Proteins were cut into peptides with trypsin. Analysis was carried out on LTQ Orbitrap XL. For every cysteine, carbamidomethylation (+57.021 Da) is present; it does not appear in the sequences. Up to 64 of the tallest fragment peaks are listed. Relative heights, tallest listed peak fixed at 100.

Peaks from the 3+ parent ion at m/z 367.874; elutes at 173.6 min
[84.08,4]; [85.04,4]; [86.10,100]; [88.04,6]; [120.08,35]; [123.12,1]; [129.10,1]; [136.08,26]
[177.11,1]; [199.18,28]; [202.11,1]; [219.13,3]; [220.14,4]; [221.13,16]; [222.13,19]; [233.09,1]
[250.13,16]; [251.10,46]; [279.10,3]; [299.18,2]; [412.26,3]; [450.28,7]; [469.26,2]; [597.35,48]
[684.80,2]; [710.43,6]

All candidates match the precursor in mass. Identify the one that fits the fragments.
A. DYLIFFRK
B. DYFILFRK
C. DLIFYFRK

Option A. Count the b and y ions that match: 6 for A, 3 for B and 1 for C.

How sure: firm
Fragment matches:
| m/z | ion |
|---|---|
| 450.28 | y3 |
| 597.35 | y4 |
| 299.18 | y4(2+) |
| 710.43 | y5 |
| 412.26 | y6(2+) |
| 279.10 | b2 |
| 129.10 | y1-H2O |
| 88.04 | a1 |
| 251.10 | a2 |
| 84.08 | K-NH3 immonium |
| 86.10 | L/I immonium |
| 120.08 | F immonium |
| 136.08 | Y immonium |